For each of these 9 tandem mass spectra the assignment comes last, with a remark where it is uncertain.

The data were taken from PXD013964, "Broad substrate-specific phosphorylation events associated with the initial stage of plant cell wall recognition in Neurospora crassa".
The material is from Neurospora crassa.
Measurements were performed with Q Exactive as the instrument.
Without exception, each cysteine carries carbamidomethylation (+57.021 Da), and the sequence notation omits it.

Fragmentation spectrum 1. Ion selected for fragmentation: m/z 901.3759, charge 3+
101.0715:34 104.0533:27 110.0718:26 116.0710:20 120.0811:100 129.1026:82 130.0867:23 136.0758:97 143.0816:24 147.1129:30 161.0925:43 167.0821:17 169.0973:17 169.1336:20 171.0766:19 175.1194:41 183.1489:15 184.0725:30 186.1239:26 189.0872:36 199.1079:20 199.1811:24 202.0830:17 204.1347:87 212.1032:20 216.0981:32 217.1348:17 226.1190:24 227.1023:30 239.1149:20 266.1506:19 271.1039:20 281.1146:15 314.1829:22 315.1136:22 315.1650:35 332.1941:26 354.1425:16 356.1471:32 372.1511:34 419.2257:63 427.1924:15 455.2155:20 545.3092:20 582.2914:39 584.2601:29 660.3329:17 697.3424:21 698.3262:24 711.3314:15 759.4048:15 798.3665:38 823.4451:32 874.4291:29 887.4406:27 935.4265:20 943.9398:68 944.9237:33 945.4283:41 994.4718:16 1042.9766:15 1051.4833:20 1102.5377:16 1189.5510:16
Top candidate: TSNS[Phospho]MNTPNSERNPFFSEYSQGK
Confidence: moderate, 75%
Also possible: TS[Phospho]NSMNTPNSERNPFFSEYSQGK - very weak, 20%
Precursor neutral mass: 2701.106 Da
Fragment matches for the first candidate:
m/z 101.0715: imm Q
m/z 104.0533: imm M
m/z 120.0811: imm F
m/z 129.1026: y1-H2O
m/z 130.0867: y1-NH3
m/z 136.0758: imm Y
m/z 147.1129: y1
m/z 161.0925: a2
m/z 171.0766: b2-H2O
m/z 184.0725: SN-H2O internal
m/z 186.1239: y2-H2O
m/z 189.0872: b2
m/z 199.1079: TP internal
m/z 202.0830: SN internal
m/z 204.1347: y2
m/z 212.1032: PN internal
m/z 216.0981: NT internal
m/z 314.1829: y3-H2O
m/z 315.1650: y3-NH3
m/z 332.1941: y3
m/z 372.1511: b4-H3PO4
m/z 419.2257: y4
m/z 427.1924: NTPN internal
m/z 582.2914: y5
m/z 698.3262: PNSERN internal
m/z 711.3314: y6
m/z 798.3665: y7
m/z 935.4265: y16-NH3++
m/z 943.9398: y16++
m/z 945.4283: y8
m/z 994.4718: y17++
m/z 1042.9766: y18-NH3++
m/z 1051.4833: y18++
m/z 1189.5510: y10

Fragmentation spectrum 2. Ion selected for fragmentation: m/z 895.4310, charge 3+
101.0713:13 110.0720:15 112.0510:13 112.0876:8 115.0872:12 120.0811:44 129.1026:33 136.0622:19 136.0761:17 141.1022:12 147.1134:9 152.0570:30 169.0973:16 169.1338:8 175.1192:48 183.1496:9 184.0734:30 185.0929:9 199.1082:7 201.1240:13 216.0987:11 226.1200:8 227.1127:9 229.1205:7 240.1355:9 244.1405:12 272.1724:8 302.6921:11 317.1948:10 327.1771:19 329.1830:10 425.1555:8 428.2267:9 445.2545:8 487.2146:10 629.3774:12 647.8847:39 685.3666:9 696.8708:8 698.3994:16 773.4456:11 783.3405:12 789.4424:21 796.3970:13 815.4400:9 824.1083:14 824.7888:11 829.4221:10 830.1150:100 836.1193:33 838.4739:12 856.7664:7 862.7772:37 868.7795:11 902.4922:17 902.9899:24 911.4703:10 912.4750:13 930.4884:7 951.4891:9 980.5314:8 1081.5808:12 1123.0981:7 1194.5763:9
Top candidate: SRT[Phospho]TTGVPEPADLLRVDS[Phospho]ALQAAR
Confidence: moderate, 65%
Also possible: S[Phospho]RTTTGVPEPADLLRVDS[Phospho]ALQAAR - very weak, 10%; SRTTT[Phospho]GVPEPADLLRVDS[Phospho]ALQAAR - very weak, 10%; SRTT[Phospho]TGVPEPADLLRVDS[Phospho]ALQAAR - very weak, 10%
Precursor neutral mass: 2683.271 Da
Fragment matches for the first candidate:
m/z 101.0713: imm Q
m/z 112.0876: imm R-NH3
m/z 175.1192: y1
m/z 227.1127: b2-NH3
m/z 244.1405: b2
m/z 317.1948: y3
m/z 327.1771: b3-H3PO4
m/z 425.1555: b3
m/z 428.2267: b4-H3PO4
m/z 445.2545: y4
m/z 629.3774: y6
m/z 647.8847: y12-H3PO4++
m/z 685.3666: b7-H3PO4
m/z 696.8708: y12++
m/z 698.3994: y7-H3PO4
m/z 783.3405: b7
m/z 789.4424: y15-H3PO4++
m/z 838.4739: b16-H3PO4++
m/z 862.7772: precursor-H3PO4+++
m/z 902.4922: y17-H3PO4++
m/z 902.9899: y17-H3PO4++ 13C
m/z 911.4703: b9-H3PO4
m/z 951.4891: y17++
m/z 980.5314: y19-H3PO4++
m/z 1081.5808: y21-H3PO4++
m/z 1194.5763: b12-H3PO4

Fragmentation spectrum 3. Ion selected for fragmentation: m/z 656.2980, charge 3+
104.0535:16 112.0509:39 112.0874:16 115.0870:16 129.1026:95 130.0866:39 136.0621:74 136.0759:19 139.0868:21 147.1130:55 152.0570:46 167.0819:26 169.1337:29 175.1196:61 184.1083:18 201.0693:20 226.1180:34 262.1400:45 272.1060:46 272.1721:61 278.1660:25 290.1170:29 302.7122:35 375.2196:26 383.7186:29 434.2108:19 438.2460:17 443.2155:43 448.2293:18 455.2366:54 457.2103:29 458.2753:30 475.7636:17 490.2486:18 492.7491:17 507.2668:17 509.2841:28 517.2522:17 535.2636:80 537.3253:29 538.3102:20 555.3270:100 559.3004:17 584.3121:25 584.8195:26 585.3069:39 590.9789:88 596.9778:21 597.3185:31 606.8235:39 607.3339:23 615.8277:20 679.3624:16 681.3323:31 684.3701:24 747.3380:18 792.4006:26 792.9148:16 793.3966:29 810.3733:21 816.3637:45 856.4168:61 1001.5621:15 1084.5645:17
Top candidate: not identified
Precursor neutral mass: 1965.872 Da

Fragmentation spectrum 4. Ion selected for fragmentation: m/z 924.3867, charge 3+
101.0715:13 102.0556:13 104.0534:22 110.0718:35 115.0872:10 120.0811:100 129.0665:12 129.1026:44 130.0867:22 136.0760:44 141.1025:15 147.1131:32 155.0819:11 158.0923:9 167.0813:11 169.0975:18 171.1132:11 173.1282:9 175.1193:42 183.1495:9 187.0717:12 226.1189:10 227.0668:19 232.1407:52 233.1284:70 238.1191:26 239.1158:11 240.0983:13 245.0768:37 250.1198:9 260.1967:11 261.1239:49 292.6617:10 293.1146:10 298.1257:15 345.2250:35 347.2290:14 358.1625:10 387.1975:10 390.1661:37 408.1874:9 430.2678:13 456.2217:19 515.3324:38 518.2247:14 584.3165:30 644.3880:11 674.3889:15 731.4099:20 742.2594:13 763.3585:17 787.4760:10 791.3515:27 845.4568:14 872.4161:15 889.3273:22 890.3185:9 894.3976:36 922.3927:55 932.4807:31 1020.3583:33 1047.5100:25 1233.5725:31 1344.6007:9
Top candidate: none found
Precursor neutral mass: 2770.138 Da

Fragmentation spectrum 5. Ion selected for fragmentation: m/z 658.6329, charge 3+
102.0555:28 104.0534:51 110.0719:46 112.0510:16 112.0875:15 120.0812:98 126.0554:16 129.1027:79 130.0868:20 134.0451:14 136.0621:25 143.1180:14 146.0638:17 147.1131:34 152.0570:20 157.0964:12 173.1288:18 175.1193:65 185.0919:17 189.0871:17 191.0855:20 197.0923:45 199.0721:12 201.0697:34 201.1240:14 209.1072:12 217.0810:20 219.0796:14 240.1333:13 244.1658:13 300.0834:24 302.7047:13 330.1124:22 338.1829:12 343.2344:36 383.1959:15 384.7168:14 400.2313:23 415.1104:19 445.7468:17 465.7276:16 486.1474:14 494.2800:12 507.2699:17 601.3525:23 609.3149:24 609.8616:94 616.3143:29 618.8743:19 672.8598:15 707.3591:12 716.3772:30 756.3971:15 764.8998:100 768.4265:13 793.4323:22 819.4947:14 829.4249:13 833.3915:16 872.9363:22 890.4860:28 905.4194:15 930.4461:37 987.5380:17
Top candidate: unassigned
Precursor neutral mass: 1972.877 Da

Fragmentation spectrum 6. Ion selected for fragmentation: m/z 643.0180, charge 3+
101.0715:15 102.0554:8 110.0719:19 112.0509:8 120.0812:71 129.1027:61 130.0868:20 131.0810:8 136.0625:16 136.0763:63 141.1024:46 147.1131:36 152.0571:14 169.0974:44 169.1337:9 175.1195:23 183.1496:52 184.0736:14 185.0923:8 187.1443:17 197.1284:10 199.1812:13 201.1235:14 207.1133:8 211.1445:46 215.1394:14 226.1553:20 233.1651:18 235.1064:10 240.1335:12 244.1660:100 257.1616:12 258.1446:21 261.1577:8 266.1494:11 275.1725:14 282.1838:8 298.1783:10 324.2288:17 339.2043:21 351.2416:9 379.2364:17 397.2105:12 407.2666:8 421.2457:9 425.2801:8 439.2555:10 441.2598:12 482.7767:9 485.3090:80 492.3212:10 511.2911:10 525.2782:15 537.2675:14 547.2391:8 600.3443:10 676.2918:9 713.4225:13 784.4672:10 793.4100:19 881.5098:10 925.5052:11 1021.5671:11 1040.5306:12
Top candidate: no reliable match
Precursor neutral mass: 1926.032 Da

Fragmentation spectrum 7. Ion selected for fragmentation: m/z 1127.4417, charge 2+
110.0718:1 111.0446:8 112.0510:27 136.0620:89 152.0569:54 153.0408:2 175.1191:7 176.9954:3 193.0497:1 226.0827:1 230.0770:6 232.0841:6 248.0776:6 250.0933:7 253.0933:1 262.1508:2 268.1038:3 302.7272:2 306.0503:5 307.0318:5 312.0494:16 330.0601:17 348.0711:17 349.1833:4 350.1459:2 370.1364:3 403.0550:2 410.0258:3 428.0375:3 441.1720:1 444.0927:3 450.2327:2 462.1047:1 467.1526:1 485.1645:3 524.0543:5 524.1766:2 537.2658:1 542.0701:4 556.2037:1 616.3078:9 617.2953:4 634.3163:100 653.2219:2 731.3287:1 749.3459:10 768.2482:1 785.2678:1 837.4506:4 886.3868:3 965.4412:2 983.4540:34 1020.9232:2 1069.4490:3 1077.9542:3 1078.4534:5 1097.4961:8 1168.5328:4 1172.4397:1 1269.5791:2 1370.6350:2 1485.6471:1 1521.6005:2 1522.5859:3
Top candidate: DNAGS[Phospho]GGEDTTANPHDPSTSSR picked at isotope +1
Confidence: very strong, 98%
PTMs: phosphorylation on S5
Bonds covered: 15 of 21
Precursor neutral mass: 2252.869 Da (M+1 peak)
Fragment matches:
m/z 110.0718: imm H
m/z 175.1191: y1
m/z 230.0770: b2
m/z 253.0933: HD internal
m/z 262.1508: y2
m/z 349.1833: y3
m/z 350.1459: PHD internal
m/z 450.2327: y4
m/z 537.2658: y5
m/z 616.3078: y6-H2O
m/z 617.2953: y6-NH3
m/z 634.3163: y6
m/z 731.3287: y7-H2O
m/z 749.3459: y7
m/z 785.2678: b9-H3PO4
m/z 886.3868: y8
m/z 965.4412: y9-H2O
m/z 983.4540: y9
m/z 1077.9542: precursor-H3PO4++
m/z 1078.4534: precursor-H3PO4++ 13C
m/z 1097.4961: y10
m/z 1168.5328: y11
m/z 1172.4397: b13-H3PO4
m/z 1269.5791: y12
m/z 1370.6350: y13
m/z 1485.6471: y14
m/z 1521.6005: b16-H3PO4
m/z 1522.5859: b16-H3PO4 13C

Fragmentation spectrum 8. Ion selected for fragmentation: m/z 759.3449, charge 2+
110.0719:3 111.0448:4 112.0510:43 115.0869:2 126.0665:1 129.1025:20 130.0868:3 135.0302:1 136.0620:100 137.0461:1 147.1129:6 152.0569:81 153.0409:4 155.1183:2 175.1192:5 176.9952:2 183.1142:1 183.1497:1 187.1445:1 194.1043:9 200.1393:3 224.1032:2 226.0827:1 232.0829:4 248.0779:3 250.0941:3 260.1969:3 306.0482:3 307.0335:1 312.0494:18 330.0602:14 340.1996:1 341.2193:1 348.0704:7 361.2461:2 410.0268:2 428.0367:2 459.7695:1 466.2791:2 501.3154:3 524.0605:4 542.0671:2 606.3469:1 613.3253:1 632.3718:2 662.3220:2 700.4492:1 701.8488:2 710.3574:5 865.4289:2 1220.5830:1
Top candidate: unidentified
Precursor neutral mass: 1516.675 Da

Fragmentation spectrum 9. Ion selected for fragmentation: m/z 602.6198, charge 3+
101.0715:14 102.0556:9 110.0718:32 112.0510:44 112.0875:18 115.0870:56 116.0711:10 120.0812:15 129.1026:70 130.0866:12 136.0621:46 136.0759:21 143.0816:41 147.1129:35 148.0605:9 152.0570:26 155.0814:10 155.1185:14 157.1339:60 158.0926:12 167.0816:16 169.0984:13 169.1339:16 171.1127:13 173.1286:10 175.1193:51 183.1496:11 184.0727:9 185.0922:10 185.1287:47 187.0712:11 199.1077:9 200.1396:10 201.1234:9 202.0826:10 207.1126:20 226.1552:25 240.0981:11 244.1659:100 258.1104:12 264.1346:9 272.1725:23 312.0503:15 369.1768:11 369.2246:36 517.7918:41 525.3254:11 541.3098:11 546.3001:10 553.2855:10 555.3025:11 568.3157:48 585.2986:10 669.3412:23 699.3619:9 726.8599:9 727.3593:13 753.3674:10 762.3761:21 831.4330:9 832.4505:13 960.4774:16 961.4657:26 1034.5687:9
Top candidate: LAADSDTPTELS[Phospho]PRPR
Confidence: strong, 85%
Also possible: LAADSDTPT[Phospho]ELSPRPR - very weak, 10%
PTMs: phosphorylation on S12
Bonds covered: 4 of 15
Precursor neutral mass: 1804.838 Da
Fragment matches for the first candidate:
m/z 102.0556: imm E
m/z 112.0875: imm R-NH3
m/z 157.1339: a2
m/z 158.0926: y1-NH3
m/z 175.1193: y1
m/z 185.1287: b2
m/z 258.1104: AAD internal
m/z 272.1725: y2
m/z 517.7918: y9-H3PO4++
m/z 525.3254: y4
m/z 568.3157: y10-H3PO4++
m/z 669.3412: y12-H3PO4++
m/z 726.8599: y13-H3PO4++
m/z 727.3593: y13-H3PO4++ 13C
m/z 753.3674: b8-H2O
m/z 762.3761: y14-H3PO4++
m/z 1034.5687: y9-H3PO4